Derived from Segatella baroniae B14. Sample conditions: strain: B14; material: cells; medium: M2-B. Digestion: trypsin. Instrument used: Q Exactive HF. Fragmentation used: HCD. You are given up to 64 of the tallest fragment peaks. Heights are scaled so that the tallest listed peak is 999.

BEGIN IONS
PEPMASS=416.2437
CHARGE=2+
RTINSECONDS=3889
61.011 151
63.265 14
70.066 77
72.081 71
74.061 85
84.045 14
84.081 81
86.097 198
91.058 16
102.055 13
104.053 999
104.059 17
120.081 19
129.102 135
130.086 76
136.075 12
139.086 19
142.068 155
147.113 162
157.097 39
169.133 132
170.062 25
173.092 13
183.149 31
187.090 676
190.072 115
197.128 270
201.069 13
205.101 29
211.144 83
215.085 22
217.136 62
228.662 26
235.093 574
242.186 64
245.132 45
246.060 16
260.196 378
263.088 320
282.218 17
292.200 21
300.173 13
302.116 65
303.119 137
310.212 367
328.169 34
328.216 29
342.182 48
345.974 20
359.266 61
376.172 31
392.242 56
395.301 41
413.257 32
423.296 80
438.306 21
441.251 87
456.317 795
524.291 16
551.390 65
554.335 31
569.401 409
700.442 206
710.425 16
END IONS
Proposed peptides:
1) MMLPVLK, probability 0.99
Precursor mass error: -3.6 ppm
Matched intensity: 74%
Cleavages seen: 6 of 6
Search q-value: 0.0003
Protein: Carbohydrate binding family 6 (PBR_1309, D8DWQ3)
Organism: Segatella baroniae
Precursor neutral mass: 830.473 Da
Residues the ladder does not order: none
Annotated peaks:
ion	m/z
imm(M)	104.053
y4	456.317
a2	235.093
y5	569.401
y2	260.196
int LPV	310.212
b2	263.088
int PV	197.128
y6	700.442
imm(L/I)	86.097
y1	147.113
y1-H2O	129.102
int PV-CO	169.133
int MLPV	441.251
int LP	211.144
imm(K-NH3)	84.081
int LPVL	423.296
imm(P)	70.066
y1-NH3	130.086
imm(V)	72.081
y2-H2O	242.186
int ML-CO	217.136
y3	359.266
int MLP	342.182
int ML	245.132
b3	376.172
int LP-CO	183.149
y4++	228.662
y4-H2O	438.306